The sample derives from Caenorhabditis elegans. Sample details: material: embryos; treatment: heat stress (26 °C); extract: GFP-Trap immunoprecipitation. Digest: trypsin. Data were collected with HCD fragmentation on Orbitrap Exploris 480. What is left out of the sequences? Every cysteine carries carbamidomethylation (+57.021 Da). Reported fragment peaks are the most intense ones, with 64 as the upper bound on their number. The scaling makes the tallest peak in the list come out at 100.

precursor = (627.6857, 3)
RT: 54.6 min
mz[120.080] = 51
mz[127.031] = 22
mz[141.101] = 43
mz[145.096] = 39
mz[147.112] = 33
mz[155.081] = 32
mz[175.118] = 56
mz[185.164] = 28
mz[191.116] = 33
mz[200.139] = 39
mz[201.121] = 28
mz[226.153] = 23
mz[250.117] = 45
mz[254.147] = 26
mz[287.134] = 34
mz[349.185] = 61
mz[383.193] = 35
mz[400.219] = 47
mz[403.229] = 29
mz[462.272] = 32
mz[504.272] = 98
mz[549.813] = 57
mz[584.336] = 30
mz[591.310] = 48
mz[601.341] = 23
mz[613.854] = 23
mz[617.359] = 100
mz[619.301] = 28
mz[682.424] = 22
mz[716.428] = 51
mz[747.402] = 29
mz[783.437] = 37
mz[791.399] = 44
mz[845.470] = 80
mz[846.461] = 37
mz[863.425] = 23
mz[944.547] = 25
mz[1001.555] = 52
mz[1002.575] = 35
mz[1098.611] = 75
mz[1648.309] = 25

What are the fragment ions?
y5+ at 617.359, y4+ at 504.272, y7+ at 845.470, y10+ at 1098.611, y10++ at 549.813, y1+ at 175.118, y9+ at 1001.555, y6+ at 716.428, b4+ at 400.219, a2+ at 145.096, y16-NH3++ at 846.461, b8+ at 783.437, b4-NH3+ at 383.193, b3+ at 287.134, b2-H2O+ at 155.081, b6+ at 584.336, y3+ at 403.229, internal-PGV at 254.147, y8+ at 944.547

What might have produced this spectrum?
TANIIAQAPGVEVLTLDR
Confidence: 99%
Runners-up: none close

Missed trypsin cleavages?
Missed sites: 0.